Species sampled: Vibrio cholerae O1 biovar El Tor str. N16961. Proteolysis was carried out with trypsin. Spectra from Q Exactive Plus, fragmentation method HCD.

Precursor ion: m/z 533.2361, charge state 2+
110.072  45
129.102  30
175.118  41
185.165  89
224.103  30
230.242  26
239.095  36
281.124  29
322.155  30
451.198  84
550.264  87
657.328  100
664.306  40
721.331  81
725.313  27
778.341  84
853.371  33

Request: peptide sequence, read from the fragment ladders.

Precursor m/z = 533.2361, charge = 2+, neutral mass = 1064.458 Da.

y series (read from the C-terminus; start 19.018, water plus a proton):
y1 175.118: +156.100 = R
y2 322.155: +147.037 = M(+15.99)
y3 451.198: +129.043 = E
y4 550.264: +99.066 = V
y5 664.306: +114.042 = N
y6 721.331: +57.025 = G
y7 778.341: +57.010 = G
The whole peptide (MH+) lies 287.12 above the last y ion, matching a mass that would fit M + R, or T + W

Result: [287.12 Da]GGNVEM(ox)R, incomplete where a mass is shown.

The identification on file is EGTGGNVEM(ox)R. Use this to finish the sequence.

EGT accounts for the 287.12 gap (calc. 287.112).
Calculated mass 1064.456 Da; observed 1064.458 Da.

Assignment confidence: 0.99
Fragment assignments: y1 = 175.118 | y2 = 322.155 | y3 = 451.198 | y4 = 550.264 | y6-CH4SO = 657.328 | y5 = 664.306 | y6 = 721.331 | y7 = 778.341